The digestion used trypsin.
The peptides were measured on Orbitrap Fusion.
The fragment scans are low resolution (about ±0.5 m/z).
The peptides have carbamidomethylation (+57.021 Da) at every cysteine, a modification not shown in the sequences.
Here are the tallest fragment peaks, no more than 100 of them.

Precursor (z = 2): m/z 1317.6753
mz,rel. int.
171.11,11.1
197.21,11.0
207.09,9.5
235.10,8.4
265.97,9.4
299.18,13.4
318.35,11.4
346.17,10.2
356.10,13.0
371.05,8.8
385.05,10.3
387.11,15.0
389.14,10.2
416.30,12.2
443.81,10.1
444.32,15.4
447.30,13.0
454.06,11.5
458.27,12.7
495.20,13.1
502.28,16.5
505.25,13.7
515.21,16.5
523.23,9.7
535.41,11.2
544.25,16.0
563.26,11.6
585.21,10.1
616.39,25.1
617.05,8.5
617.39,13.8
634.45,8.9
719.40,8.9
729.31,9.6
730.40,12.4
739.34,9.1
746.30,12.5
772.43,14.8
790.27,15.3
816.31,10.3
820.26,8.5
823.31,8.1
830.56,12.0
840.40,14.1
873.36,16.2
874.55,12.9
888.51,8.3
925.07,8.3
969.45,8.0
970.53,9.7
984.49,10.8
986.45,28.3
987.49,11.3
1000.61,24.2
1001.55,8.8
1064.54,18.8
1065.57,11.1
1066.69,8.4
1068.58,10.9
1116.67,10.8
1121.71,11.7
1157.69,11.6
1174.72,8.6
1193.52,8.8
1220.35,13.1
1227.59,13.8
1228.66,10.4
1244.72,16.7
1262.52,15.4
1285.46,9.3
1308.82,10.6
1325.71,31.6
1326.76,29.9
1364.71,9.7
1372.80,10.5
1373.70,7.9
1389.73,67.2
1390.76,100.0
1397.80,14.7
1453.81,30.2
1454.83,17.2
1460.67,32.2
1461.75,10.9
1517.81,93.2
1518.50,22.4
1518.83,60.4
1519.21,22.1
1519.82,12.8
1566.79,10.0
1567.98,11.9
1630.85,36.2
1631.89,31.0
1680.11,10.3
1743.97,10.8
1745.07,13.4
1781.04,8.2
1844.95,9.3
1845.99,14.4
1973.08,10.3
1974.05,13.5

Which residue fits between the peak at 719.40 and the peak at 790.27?
With a residue mass of 71.04, alanine (A) matches the gap of 70.87.

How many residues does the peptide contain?
26 residues long.

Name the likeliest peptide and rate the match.
GASFAVEGATLLGAPVESM(+15.99)TLNQQVK
Match confidence: confident

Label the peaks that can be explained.
y4 (502.28) | y5 (616.39) | y6 (729.31) | y7 (830.56) | y9 (1064.54) | y10 (1193.52) | y12 (1389.73) | y13 (1460.67) | y14 (1517.81) | y15 (1630.85) | y16 (1743.97) | y17 (1844.95) | y19 (1973.08) | b8 (719.40) | b9 (790.27) | b13 (1174.72) | b6-H2O (515.21) | b9-H2O (772.43) | b10-H2O (873.36) | b11-H2O (986.45) | b14-H2O (1227.59) | a6 (505.25) | prec-H2O(2+) (1308.82) | b11-H2O iso1 (987.49) | y9 iso1 (1065.57) | b14-H2O iso1 (1228.66) | y13 iso1 (1461.75) | y15 iso1 (1631.89) | y16 iso1 (1745.07) | y19 iso1 (1974.05)

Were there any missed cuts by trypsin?
Zero missed sites.

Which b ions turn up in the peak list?
b8, b9 and b13.